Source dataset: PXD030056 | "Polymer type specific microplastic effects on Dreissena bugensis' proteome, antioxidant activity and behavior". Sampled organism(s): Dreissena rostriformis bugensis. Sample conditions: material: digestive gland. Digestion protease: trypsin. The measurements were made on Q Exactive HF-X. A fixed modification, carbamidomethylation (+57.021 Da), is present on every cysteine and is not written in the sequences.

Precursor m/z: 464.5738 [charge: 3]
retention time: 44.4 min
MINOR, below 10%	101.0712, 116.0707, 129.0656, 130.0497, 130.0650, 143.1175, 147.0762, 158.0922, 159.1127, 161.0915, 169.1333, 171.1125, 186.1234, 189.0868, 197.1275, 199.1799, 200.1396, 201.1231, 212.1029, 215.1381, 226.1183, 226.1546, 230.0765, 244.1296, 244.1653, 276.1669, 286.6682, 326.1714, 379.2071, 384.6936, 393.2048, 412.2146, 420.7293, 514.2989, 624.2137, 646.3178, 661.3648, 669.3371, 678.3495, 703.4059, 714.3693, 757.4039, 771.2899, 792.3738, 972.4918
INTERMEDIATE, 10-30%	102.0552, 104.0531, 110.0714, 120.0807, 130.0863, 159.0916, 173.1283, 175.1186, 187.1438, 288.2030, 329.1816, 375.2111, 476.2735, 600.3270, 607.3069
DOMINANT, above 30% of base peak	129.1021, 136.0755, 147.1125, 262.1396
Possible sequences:
1) RKWENAMTIDK 0.99
Modified residues: none
Theoretical neutral mass: 1390.7027 Da
Precursor error: -2.3 ppm
Cleavages seen: 6 of 10
Neutral mass: 1390.700 Da
Order not shown by the fragments: R1-E4, T8-I9
Interpreted peaks: {"147.1125": "y1", "262.1396": "y2", "476.2735": "y4", "607.3069": "y5", "678.3495": "y6", "600.3270": "b4", "714.3693": "b5", "393.2048": "b6++", "129.1021": "y1-H2O", "130.0863": "y1-NH3", "244.1296": "y2-H2O", "384.6936": "b6-NH3++", "102.0552": "E immonium", "104.0531": "M immonium", "159.0916": "W immonium"}